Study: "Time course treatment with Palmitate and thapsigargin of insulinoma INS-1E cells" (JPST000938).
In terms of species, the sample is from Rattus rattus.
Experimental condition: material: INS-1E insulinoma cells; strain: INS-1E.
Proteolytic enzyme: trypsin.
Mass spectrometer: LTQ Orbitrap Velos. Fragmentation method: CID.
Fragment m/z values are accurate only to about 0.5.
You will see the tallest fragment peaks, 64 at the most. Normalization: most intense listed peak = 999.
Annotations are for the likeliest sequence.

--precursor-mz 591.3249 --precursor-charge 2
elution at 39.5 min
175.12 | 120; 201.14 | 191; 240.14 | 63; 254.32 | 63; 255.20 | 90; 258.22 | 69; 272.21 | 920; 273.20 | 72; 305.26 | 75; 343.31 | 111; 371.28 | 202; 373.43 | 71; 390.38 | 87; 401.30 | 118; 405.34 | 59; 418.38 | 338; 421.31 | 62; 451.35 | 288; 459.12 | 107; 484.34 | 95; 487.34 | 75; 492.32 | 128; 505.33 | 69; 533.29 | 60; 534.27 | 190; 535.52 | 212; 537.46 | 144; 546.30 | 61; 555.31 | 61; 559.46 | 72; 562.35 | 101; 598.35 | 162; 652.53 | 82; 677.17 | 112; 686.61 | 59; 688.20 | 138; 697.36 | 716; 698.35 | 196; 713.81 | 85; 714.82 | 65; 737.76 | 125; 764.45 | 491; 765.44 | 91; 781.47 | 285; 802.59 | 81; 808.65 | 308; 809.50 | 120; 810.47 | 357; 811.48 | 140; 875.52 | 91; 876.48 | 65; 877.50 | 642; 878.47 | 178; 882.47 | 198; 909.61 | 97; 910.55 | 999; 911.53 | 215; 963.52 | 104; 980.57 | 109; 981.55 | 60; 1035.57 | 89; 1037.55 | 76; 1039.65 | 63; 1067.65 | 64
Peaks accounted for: 175.12 (y1 +R), 272.21 (y2 +P), 401.30 (y3 +E), 764.45 (y6 +SFE), 418.38 (b1 +[+304.2054]-L), 505.33 (b2 +S), 652.53 (b3 +F), 781.47 (b4 +E), 910.55 (b5 +E), 254.32 (y2-H2O), 255.20 (y2-NH3), 487.34 (b2-H2O), 390.38 (a1), 765.44 (y6 M+1), 911.53 (b5 M+1)
Candidates:
- [+304.2054]-LSFEEPR (prob. 99%)
Theoretical neutral mass: 1180.6395 Da; Error: -3.6 ppm; Bonds covered: 6 of 6; Source protein: E3 ubiquitin-protein ligase TRIM56 (Trim56, A6J044); Protein positions: 368-374; Neutral mass: 1180.635 Da